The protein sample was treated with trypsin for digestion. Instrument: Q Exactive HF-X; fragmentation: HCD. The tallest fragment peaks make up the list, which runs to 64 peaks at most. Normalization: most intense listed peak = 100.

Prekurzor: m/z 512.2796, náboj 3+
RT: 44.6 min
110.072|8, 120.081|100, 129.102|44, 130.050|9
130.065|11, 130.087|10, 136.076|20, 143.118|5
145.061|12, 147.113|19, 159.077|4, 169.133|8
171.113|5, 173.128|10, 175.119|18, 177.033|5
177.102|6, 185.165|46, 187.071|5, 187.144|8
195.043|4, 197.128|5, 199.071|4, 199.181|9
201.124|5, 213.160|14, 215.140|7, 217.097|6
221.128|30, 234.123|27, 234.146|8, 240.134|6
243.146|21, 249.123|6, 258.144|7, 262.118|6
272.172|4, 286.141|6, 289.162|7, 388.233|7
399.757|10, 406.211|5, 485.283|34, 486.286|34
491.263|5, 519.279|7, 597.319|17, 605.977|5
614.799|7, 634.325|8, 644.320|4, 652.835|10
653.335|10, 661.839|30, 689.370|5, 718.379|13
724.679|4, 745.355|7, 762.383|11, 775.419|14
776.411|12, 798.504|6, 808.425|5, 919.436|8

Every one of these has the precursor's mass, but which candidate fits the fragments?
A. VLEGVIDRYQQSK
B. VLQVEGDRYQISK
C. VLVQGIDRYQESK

Final answer: A, VLEGVIDRYQQSK.

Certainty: very strong
Explained peaks: y1-18 = 129.102, y1-17 = 130.087, immonium Y = 136.076, y1 = 147.113, a2 = 185.165, b2 = 213.160, y2 = 234.146, int EGV = 286.141, y8(2+) = 519.279, y10(2+) = 597.319, y11-18(2+) = 652.835, y5 = 653.335, y11(2+) = 661.839, y12(2+) = 718.379